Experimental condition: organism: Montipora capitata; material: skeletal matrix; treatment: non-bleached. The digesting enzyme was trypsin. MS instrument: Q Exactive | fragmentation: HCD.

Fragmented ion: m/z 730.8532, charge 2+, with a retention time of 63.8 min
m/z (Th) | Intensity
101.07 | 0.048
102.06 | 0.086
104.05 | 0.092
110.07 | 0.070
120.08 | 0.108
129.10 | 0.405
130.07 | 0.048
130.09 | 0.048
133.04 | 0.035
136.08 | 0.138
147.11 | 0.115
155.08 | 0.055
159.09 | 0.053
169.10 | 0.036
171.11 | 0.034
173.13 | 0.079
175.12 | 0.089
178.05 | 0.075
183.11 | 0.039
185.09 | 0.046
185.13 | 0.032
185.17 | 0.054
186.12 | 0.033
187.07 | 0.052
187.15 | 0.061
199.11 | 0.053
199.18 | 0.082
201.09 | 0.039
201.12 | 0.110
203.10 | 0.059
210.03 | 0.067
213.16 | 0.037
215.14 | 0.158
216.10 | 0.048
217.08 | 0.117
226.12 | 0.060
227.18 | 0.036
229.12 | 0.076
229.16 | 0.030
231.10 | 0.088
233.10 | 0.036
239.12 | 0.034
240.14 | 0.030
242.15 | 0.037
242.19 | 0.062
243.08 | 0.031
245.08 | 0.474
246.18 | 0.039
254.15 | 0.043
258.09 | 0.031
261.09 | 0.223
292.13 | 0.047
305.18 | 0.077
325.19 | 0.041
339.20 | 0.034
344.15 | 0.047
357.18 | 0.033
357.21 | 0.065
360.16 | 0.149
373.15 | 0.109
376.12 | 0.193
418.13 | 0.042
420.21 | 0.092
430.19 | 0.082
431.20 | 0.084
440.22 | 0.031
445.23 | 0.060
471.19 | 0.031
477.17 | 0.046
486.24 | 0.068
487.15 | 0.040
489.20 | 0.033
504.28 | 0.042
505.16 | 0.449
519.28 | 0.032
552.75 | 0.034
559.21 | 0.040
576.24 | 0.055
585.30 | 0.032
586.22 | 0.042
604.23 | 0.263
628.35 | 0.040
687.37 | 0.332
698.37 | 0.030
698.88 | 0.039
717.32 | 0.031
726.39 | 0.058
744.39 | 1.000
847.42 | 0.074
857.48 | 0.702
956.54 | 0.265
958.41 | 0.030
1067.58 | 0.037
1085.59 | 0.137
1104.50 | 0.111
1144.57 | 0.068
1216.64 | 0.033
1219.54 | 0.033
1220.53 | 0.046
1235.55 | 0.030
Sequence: DEMEVIGPAVDGTK (prob. 0.99)
Modified residues: none; Precursor mass error: +3.7 ppm; Explained intensity: 66%; Backbone bonds with an ion: 10 of 13; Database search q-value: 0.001; Measured neutral mass: 1459.692 Da
Labelled peaks: 102.06 (imm(E)); 104.05 (imm(M)); 129.10 (y1-H2O); 130.09 (y1-NH3); 147.11 (y1); 155.08 (int(GP)); 169.10 (int(PA)); 171.11 (int(IG)); 185.17 (int(VI-CO)); 201.12 (int(EV-CO)); 213.16 (int(VI)); 217.08 (a2); 226.12 (int(GPA)); 229.12 (int(EV)); 233.10 (int(EM-CO)); 243.08 (int(EM-H2O)); 245.08 (b2); 261.09 (int(EM)); 305.18 (y3); 325.19 (int(GPAV)); 339.20 (int(IGPA)); 360.16 (int(MEV)); 376.12 (b3); 420.21 (y4); 440.22 (int(PAVDG)); 477.17 (a4); 487.15 (b4-H2O); 489.20 (int(EMEV)); 505.16 (b4); 519.28 (y5); 576.24 (a5); 586.22 (b5-H2O); 604.23 (b5); 687.37 (y7); 717.32 (b6); 726.39 (y8-H2O); 744.39 (y8); 857.48 (y9); 956.54 (y10); 1067.58 (y11-H2O); 1085.59 (y11); 1216.64 (y12)